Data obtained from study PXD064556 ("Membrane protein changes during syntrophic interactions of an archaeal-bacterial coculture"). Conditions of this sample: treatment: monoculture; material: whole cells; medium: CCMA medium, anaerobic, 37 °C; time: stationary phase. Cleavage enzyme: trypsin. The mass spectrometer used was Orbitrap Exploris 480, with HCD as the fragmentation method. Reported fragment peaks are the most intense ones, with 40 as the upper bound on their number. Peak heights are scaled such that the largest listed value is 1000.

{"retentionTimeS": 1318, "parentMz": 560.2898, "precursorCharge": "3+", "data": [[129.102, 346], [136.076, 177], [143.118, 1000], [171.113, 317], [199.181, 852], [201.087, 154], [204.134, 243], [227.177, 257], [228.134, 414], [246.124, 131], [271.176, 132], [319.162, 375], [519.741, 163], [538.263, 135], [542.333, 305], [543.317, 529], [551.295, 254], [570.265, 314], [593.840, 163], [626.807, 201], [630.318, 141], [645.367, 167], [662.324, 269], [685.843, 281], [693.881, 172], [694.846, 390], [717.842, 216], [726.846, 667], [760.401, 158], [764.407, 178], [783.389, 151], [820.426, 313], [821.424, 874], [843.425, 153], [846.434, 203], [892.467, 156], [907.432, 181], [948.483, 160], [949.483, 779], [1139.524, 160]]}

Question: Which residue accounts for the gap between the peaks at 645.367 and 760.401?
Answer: The interval measures 115.034 and matches aspartate (D), residue mass 115.027.

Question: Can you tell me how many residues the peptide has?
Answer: It contains 14 residues.

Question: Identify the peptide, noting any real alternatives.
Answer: IIEALTMM(+15.99)DKENVR
Chance of being right: 98%

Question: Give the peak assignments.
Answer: 199.18 (a2), 227.18 (b2), 519.74 (y8 2+), 538.26 (y9-CH4SO 2+), 570.27 (y9 2+), 626.81 (y10 2+), 645.37 (y5), 662.32 (y11 2+), 694.85 (y12-CH4SO 2+), 717.84 (y12-H2O 2+), 726.85 (y12 2+), 760.40 (y6), 783.39 (y13 2+), 907.43 (y7), 1139.52 (y9)
Likely co-fragmented peptide: GLGAGGYPEIGK, 2+, precursor 559.80. Ions: 171.11 (b2), 204.13 (y2), 228.13 (b3), 543.32 (y5), 820.43 (y8), 948.48 (y10)